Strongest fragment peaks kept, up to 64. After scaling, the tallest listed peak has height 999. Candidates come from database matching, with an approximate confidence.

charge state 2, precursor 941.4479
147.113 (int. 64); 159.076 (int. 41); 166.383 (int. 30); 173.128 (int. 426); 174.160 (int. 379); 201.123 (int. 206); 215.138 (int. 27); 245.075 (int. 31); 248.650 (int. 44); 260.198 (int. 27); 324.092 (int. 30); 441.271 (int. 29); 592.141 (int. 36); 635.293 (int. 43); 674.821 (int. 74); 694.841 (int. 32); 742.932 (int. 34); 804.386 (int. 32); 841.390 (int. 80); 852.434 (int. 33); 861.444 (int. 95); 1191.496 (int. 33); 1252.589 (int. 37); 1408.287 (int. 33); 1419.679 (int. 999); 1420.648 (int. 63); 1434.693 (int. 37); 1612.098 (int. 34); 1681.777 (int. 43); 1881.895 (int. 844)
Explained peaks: {"1419.679": "y12", "1881.895": "precursor", "173.128": "a2", "201.123": "b2", "841.390": "y14(2+)", "147.113": "y1", "1681.777": "y14", "245.075": "int. DE", "260.198": "y2"}
Possible peptides:
  SIFDPTDEEARTEMLK | 90%
Formula: C80H128N20O30S
Intensity explained: 69%
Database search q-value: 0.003
From protein: Hydroxyacid-oxoacid transhydrogenase, mitochondrial (hphd-1, Q9U2M4)
Position in protein: 294-309
Species: Caenorhabditis elegans
Precursor neutral mass: 1880.881 Da

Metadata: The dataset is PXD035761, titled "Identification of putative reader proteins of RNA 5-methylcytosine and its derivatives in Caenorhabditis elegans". The sample was prepared from Caenorhabditis elegans. Digestion protease: trypsin. Recorded on Q Exactive. Peaks come from MaxQuant's processed lists, in which most multiply charged fragments are given as 1+.